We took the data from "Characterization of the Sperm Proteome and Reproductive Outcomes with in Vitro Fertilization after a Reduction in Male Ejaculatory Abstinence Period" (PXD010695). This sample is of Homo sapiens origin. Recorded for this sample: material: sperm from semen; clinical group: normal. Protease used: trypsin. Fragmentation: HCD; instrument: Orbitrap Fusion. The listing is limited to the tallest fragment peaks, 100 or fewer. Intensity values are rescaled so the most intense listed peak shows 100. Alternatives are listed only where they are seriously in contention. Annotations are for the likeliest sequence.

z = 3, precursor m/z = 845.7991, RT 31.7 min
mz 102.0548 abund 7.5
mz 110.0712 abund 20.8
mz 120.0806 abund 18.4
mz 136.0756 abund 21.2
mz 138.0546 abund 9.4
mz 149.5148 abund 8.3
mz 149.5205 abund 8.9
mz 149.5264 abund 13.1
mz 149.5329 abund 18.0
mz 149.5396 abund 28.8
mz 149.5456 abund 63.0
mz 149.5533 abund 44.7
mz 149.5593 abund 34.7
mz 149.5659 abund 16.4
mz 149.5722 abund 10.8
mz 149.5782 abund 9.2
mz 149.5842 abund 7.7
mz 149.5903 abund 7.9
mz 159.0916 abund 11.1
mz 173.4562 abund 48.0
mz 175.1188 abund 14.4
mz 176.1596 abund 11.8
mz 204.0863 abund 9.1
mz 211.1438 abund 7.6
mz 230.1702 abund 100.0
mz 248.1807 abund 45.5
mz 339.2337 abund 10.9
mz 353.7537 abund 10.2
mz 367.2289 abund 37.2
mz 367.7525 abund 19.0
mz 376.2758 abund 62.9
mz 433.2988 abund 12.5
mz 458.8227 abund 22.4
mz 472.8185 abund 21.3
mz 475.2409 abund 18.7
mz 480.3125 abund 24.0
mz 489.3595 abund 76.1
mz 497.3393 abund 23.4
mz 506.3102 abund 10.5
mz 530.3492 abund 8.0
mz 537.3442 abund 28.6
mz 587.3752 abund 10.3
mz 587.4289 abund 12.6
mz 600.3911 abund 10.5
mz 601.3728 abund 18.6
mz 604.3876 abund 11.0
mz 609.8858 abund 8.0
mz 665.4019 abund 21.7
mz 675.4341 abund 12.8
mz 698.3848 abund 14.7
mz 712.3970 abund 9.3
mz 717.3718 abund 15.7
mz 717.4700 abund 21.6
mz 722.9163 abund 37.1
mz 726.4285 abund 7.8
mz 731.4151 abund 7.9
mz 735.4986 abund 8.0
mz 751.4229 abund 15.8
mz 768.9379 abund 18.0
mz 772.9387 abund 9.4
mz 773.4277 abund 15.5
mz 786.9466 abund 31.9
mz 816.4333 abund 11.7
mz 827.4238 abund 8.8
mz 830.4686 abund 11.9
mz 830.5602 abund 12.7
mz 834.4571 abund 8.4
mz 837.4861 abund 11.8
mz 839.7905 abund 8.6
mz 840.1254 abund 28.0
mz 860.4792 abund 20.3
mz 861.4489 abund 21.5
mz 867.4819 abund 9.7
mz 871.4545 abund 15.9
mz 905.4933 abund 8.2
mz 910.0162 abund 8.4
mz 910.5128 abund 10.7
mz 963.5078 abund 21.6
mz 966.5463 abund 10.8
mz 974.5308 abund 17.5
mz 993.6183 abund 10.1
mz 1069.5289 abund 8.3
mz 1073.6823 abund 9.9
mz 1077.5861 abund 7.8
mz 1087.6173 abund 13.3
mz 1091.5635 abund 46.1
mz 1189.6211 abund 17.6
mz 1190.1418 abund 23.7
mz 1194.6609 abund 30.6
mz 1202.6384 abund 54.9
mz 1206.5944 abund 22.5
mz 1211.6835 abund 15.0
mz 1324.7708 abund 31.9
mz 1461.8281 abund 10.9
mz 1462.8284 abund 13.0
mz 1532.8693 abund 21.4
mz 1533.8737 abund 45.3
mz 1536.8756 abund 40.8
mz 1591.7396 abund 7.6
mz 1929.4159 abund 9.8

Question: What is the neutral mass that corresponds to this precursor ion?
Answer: By the relation M = (m/z − 1.00728) × 3, M is 2534.375 Da.

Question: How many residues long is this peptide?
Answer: Residues: 18.

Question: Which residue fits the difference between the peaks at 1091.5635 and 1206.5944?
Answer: Difference 115.0309, in line with aspartate (D) (residue mass 115.0269).

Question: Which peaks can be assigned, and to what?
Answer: 175.1188 y1, 475.2409 y4, 717.3718 y6, 816.4333 y7, 963.5078 y8, 1091.5635 y10, 1206.5944 y11, 1591.7396 y14, 587.4289 b1, 367.7525 b2(2+), 472.8185 b4(2+), 1073.6823 b5, 537.3442 b5(2+), 601.3728 b6(2+), 665.4019 b7(2+), 722.9163 b8(2+), 751.4229 b9(2+), 786.9466 b10(2+), 860.4792 b11(2+), 910.0162 b12(2+), 966.5463 b13(2+), 717.4700 b2-NH3, 839.7905 prec-H2O(3+), 840.1254 prec-NH3(3+), 102.0548 immonium E, 120.0806 immonium F, 159.0916 immonium W, 230.1702 intact tag, 910.5128 b12(2+) 13C

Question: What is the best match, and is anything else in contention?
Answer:
  (+229.16)-K(+229.16)FPIEQQDGAFVLEGWGR, probability 99%